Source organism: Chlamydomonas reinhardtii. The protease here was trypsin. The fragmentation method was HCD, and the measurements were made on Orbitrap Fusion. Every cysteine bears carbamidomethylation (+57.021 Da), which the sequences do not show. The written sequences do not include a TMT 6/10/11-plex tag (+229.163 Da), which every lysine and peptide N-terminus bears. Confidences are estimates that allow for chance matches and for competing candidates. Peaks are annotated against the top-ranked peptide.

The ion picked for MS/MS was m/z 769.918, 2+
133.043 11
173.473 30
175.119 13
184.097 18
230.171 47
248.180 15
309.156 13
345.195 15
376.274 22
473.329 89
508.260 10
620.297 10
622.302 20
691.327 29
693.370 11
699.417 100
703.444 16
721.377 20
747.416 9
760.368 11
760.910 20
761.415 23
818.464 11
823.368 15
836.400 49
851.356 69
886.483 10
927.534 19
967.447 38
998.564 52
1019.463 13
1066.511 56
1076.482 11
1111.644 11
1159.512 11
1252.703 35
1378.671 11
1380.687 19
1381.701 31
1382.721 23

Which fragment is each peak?
376.274 = y1 +K, 473.329 = y2 +P, 703.444 = y4 +MV, 818.464 = y5 +D, 345.195 = b1 +D, 508.260 = b2 +Y, 622.302 = b3 +N, 721.377 = b4 +V, 836.400 = b5 +D, 967.447 = b6 +M, 1066.511 = b7 +V, 760.910 = p-H2O 2+, 761.415 = p-NH3 2+, 230.171 = intact tag

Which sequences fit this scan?
DYNVDMVPK, probability 99%